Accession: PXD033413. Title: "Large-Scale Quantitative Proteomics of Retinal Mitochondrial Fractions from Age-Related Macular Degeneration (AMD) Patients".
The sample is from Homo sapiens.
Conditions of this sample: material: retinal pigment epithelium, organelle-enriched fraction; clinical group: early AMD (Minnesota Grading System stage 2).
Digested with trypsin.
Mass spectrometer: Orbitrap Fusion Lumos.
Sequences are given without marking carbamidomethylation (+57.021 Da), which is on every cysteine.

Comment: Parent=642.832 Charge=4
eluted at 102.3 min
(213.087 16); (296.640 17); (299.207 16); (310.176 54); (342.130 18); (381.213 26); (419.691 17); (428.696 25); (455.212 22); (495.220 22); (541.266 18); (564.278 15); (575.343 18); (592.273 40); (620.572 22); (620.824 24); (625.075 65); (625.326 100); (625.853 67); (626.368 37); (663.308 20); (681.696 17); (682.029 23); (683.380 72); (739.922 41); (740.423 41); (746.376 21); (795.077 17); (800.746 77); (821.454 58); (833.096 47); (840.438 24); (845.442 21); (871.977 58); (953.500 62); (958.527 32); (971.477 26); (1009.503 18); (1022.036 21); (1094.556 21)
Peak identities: {"310.176": "y2", "381.213": "y3", "575.343": "y10(2+)", "683.380": "y12(2+)", "739.922": "y13(2+)", "821.454": "y14(2+)", "871.977": "y15(2+)", "953.500": "y16(2+)", "1022.036": "y17(2+)", "681.696": "y17(3+)", "800.746": "y20(3+)", "833.096": "y21(3+)", "625.075": "y21(4+)", "663.308": "b6", "1094.556": "b19(2+)", "455.212": "b8-H2O(2+)", "213.087": "PD internal", "342.130": "PDE internal", "495.220": "DELH internal", "541.266": "YTYL internal", "592.273": "PDELH internal", "625.326": "y21(4+) M+1", "682.029": "y17(3+) M+1", "740.423": "y13(2+) M+1"}
Peptide: APDELHYTYLDTFGRPVIVAYK [0.99]
Mods: none | Chemical formula: C121H178N28O34 | Calculated monoisotopic mass: 2567.3060 Da | Share of listed intensity explained: 71% | Backbone bonds with an ion: 11 of 21 | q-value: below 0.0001 | Taxon: Homo sapiens | Precursor neutral mass: 2567.299 Da